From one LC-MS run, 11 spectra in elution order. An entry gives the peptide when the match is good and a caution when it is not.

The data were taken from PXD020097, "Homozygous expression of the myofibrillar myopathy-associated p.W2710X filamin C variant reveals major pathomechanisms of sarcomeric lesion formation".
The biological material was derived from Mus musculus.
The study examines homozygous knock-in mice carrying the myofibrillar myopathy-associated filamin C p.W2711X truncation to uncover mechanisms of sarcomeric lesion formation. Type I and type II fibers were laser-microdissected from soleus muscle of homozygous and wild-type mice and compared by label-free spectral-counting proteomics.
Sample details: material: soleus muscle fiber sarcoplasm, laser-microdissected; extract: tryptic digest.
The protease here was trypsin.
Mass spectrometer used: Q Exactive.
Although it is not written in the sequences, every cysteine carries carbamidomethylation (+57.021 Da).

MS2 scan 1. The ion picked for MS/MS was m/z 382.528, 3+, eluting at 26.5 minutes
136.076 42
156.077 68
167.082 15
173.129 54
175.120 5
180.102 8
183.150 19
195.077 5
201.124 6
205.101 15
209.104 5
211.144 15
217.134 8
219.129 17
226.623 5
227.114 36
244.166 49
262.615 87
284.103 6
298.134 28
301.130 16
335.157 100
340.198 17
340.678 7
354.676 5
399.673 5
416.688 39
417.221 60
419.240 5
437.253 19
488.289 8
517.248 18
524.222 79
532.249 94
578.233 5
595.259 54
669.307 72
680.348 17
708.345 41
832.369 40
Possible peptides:
* ISLYHDNAGR, probability 99%
Mods: none | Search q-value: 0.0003
Interpreted peaks: 136.076 (immonium Y); 173.129 (a2); 175.120 (y1); 201.124 (b2); 301.130 (YH internal); 335.157 (y6²⁺); 416.688 (y7²⁺); 417.221 (y4); 532.249 (y5); 669.307 (y6); 832.369 (y7)

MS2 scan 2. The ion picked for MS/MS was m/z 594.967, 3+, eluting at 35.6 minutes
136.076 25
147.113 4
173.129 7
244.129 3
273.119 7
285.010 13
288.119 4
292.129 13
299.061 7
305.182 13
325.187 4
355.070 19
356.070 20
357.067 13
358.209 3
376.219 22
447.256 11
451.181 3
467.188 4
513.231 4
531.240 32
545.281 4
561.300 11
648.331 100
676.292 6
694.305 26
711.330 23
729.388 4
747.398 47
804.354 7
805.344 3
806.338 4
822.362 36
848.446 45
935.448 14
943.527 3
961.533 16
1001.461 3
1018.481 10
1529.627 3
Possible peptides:
* KDTGEYQLTVSNAAGTK, probability 99%
Mods: none | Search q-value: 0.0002
Interpreted peaks: 136.076 (immonium Y); 147.113 (y1); 244.129 (b2); 273.119 (SNA internal); 288.119 (TGE internal); 292.129 (YQ internal); 305.182 (y3); 358.209 (y4-H2O); 376.219 (y4); 447.256 (y5); 451.181 (TGEY internal); 513.231 (b5-H2O); 531.240 (b5); 561.300 (y6); 648.331 (y7); 676.292 (b6-H2O); 694.305 (b6); 729.388 (y8-H2O); 747.398 (y8); 804.354 (b7-H2O); 822.362 (b7); 848.446 (y9); 935.448 (b8); 943.527 (y10-H2O); 961.533 (y10); 1018.481 (b9-H2O)

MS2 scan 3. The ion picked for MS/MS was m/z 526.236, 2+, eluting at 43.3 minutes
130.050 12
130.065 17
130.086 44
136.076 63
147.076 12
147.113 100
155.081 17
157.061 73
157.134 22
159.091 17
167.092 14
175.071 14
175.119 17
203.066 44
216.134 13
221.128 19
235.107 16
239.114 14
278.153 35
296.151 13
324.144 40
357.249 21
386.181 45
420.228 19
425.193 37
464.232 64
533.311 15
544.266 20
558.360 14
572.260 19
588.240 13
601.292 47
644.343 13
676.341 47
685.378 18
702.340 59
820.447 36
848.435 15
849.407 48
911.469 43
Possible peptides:
* SDFTHWMK, probability 99%
Mods: none | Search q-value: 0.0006
Interpreted peaks: 130.086 (y1-NH3); 147.113 (y1); 159.091 (immonium W); 175.071 (a2); 203.066 (b2); 278.153 (y2); 386.181 (FTH internal); 425.193 (THW internal); 464.232 (y3); 572.260 (FTHW internal); 588.240 (b5); 601.292 (y4); 702.340 (y5); 849.407 (y6)

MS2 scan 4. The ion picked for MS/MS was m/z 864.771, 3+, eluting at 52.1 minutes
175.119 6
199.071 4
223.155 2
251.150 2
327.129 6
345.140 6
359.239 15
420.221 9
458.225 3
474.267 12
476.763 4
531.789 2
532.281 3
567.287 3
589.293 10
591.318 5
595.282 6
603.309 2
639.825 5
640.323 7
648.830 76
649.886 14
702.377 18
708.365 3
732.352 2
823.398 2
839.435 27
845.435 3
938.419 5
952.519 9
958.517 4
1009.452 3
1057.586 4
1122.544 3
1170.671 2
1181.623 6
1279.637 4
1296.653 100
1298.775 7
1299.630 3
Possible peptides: unidentified

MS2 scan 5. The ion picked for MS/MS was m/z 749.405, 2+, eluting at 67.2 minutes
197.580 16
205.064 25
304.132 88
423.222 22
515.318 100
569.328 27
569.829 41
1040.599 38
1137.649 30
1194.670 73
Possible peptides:
* M[+15.9949]GVGPPLDSIPTVAK, probability 90%
Mods: oxidation on M1 | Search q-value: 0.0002
Interpreted peaks: 205.064 (b2); 304.132 (b3); 423.222 (PPLD internal); 515.318 (y5); 569.328 (y11²⁺); 1040.599 (y10); 1137.649 (y11); 1194.670 (y12)

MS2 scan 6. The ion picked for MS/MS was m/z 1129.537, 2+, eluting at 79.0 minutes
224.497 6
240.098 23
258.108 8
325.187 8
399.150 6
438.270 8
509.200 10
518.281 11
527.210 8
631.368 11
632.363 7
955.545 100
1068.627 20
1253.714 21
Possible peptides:
* EQEGTESDEGQLPQVLEELK, probability 90%
Mods: none | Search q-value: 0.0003
Interpreted peaks: 240.098 (b2-H2O); 258.108 (b2); 325.187 (PQV internal); 438.270 (LPQV internal); 518.281 (y4); 527.210 (b5-H2O); 631.368 (y5); 955.545 (y8); 1068.627 (y9); 1253.714 (y11)

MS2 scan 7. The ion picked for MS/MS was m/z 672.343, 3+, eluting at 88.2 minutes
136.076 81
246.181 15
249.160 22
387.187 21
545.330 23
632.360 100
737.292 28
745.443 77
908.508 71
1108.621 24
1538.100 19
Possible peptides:
* MTFENNVASLYLSGIEVK, probability 90%
Mods: none | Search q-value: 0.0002
Interpreted peaks: 136.076 (immonium Y); 246.181 (y2); 387.187 (SGIE internal); 545.330 (y5); 632.360 (y6); 737.292 (b6); 745.443 (y7); 908.508 (y8); 1108.621 (y10)

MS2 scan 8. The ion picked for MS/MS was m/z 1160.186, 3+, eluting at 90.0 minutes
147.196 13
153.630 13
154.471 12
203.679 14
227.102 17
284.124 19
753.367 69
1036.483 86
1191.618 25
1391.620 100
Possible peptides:
* SPAELSEEELFLSADEGPGEPEEPADWQTYR, probability 60%
Interpreted peaks: 227.102 (EP internal); 284.124 (EGP internal); 753.367 (y5); 1036.483 (y8); 1391.620 (y11)

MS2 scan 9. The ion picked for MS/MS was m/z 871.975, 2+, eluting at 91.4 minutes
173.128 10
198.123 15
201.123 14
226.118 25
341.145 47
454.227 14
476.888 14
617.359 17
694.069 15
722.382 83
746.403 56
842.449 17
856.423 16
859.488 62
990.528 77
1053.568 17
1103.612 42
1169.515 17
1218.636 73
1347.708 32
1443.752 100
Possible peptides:
* LSVPQDLMIEELSLR, probability 99%
Mods: none | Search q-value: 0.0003
Interpreted peaks: 173.128 (a2); 198.123 (PQ-CO internal); 201.123 (b2); 226.118 (PQ internal); 341.145 (PQD internal); 454.227 (PQDL internal); 617.359 (y5); 722.382 (y12²⁺); 746.403 (y6); 859.488 (y7); 990.528 (y8); 1103.612 (y9); 1218.636 (y10); 1443.752 (y12)

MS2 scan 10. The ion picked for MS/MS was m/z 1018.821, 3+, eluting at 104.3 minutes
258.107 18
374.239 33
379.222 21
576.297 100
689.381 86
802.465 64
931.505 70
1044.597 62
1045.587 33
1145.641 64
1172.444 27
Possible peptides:
* AGEAATFTVDCSEAGEAELTIEILSDAGVK, probability 90%
Mods: only the fixed ones | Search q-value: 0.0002
Interpreted peaks: 258.107 (b3); 374.239 (y4); 576.297 (y6); 689.381 (y7); 802.465 (y8); 931.505 (y9); 1044.597 (y10); 1145.641 (y11)

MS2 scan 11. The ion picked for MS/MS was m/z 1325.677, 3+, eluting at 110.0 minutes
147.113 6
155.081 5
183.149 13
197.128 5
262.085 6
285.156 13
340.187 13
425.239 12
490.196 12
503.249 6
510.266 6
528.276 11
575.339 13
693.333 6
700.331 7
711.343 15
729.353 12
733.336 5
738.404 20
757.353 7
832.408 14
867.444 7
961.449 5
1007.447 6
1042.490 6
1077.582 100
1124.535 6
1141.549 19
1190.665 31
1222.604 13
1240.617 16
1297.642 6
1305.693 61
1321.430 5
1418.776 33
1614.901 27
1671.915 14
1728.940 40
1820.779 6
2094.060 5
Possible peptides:
* NAVGSVSNPSEVVGPITCIDSYGGPVIDLPLEYTEVVK, probability 90%
Mods: only the fixed ones | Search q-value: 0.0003
Interpreted peaks: 147.113 (y1); 155.081 (GP internal); 197.128 (PV internal); 262.085 (TC internal); 285.156 (b3); 340.187 (PLE internal); 425.239 (PVID internal); 490.196 (TCID internal); 503.249 (PLEY internal); 510.266 (b6-H2O); 528.276 (b6); 575.339 (y5); 700.331 (PITCID internal); 711.343 (b8-H2O); 729.353 (b8); 733.336 (PLEYTE internal); 738.404 (y6); 867.444 (y7); 1077.582 (y9); 1141.549 (b12); 1190.665 (y10); 1222.604 (b13-H2O); 1240.617 (b13); 1297.642 (b14); 1305.693 (y11); 1418.776 (y12); 1614.901 (y14); 1671.915 (y15); 1728.940 (y16); 2094.060 (y19)